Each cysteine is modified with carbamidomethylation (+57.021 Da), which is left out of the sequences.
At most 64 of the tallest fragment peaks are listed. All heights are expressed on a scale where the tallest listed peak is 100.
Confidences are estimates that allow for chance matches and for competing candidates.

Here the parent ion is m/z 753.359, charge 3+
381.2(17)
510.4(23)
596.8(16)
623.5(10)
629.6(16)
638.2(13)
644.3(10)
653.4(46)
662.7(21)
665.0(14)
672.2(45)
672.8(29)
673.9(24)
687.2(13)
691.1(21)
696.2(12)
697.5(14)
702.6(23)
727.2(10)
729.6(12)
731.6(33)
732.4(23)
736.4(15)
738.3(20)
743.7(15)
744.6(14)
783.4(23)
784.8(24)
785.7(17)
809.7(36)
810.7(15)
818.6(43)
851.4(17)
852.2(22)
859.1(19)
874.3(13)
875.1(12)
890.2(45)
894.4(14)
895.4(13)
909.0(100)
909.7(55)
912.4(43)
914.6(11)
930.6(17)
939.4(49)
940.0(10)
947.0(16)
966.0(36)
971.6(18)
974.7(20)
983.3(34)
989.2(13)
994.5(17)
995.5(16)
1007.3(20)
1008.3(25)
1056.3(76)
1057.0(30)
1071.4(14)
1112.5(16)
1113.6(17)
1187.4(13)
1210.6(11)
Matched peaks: {"381.2": "y3", "510.4": "y4", "623.5": "y5", "783.4": "y6", "912.4": "y7", "983.3": "y8", "1187.4": "y10", "1071.4": "b11", "638.2": "b13^2+", "738.3": "b15^2+", "818.6": "b16^2+", "939.4": "b18^2+", "1056.3": "b20^2+", "1112.5": "y9-H2O", "930.6": "b18-H2O^2+", "966.0": "b19-H2O^2+", "894.4": "y16^2+ or y7-H2O"}
Proposed peptide: GKDGLSDEVVAGFAECIEAYK (prob. 99%)
Elemental formula: C98H152N24O35S; Calculated mass: 2257.0573 Da; Explained intensity: 31%; Backbone bonds with an ion: 8 of 20; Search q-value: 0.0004; Protein match: ATP synthase subunit alpha (atpA_2, A0A1F2PFK5); Protein positions: 475-495; Neutral mass: 2257.055 Da; Residues whose order the peaks leave open: G1-A11, G12-F13, A19-Y20

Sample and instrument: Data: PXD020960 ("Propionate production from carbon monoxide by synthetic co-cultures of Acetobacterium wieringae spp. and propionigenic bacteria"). Organisms in this study: Acetobacterium wieringae and Anaerotignum neopropionicum DSM 3847. Recorded for this sample: strain: Acetobacterium wieringae strain JM + Anaerotignum neopropionicum DSM 3847; material: cell pellet; treatment: carbon monoxide with 20 mM acetate; medium: basal medium with 1 mM formate, 0.1 g/L yeast extract, 20 mM acetate, CO/N2/CO2 (50:30:20) headspace; time: day 4; extract: SDS lysate, in-gel trypsin digest; fraction: gel slice 2. enzyme=trypsin. Acquired on LTQ Orbitrap with CID. Fragment masses are of low resolution, good to about 0.5 m/z.